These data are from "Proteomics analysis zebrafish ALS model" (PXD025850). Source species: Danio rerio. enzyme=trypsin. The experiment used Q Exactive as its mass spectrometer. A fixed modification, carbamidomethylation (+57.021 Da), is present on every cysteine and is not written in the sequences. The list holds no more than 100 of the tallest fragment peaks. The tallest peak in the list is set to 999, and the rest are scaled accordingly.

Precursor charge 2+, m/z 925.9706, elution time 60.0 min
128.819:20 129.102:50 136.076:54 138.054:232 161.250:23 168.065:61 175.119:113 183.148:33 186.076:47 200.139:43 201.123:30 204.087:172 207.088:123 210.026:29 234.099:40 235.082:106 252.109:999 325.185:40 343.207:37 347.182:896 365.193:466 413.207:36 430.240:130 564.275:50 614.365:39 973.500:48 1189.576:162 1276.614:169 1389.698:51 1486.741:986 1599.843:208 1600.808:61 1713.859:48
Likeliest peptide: HNLPLSSESGSQAISPAR
Probability: 0.99
Theoretical neutral mass: 1849.9282 Da
Error: -0.9 ppm
Explained intensity: 82%
Bonds covered: 11 of 17
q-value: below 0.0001
Species: Danio rerio
Residues whose order the peaks leave open: S7-E8, S9-Q12, A13-I14, P16-A17
Assignments: y1 (175.119), LS internal (201.123), b2-H2O (234.099), b2-NH3 (235.082), b2 (252.109), NLP internal (325.185), y3 (343.207), b3-H2O (347.182), b3 (365.193), y4-NH3 (413.207), y4 (430.240), y6 (614.365), y10 (973.500), y12 (1189.576), y13 (1276.614), y14 (1389.698), y15 (1486.741), y16 (1599.843), y17 (1713.859)